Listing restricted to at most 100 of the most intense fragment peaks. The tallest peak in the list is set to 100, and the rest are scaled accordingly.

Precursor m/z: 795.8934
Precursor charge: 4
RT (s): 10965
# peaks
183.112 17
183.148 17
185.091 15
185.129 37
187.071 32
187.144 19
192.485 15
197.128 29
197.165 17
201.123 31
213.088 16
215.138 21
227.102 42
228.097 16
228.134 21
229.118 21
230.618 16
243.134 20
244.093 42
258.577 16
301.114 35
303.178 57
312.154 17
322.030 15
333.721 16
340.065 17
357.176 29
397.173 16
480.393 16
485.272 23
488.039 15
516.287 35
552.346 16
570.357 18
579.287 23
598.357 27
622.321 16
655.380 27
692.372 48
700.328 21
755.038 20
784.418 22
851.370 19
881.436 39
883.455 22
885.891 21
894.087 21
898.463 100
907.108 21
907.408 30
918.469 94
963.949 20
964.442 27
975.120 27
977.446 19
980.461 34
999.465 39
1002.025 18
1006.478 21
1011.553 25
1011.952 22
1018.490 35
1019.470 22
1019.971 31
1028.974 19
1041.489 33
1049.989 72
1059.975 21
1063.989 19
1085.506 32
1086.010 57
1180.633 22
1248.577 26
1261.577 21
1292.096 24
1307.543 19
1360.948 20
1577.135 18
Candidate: KLAGDIGENLATAILNATQNSEPEIFEQR + a calcium ion in place of two protons (+37.947 Da) (site open)
Assignment confidence: probable
From protein: Pyruvate flavodoxin/ferrodoxin oxidoreductase (nifJ, Q8KC02)
Ion assignments:
* 898.46 = b9
* 918.47 = y7
* 1049.99 = y18^2
* 303.18 = y2
* 1086.01 = y19^2 13C
* 692.37 = y5
* 244.09 = AGD internal
* 881.44 = b9-17
* 999.47 = y17^2
* 301.11 = GEN internal
* 1085.51 = y19^2
* 907.41 = y15^2
* 357.18 = ENL internal
* 655.38 = b7
* 598.36 = b6
* 1011.55 = b10
* 1292.10 = y23^2
* 579.29 = y4
* 485.27 = b5
* 784.42 = b8
* 963.95 = y16^2
* 570.36 = a6

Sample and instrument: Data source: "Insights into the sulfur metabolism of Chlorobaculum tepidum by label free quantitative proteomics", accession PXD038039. This one is from Chlorobaculum tepidum TLS. Recorded for this sample: material: whole cell lysate; time: 20 hours post incubation. Protease for the digest: trypsin. These are HCD spectra.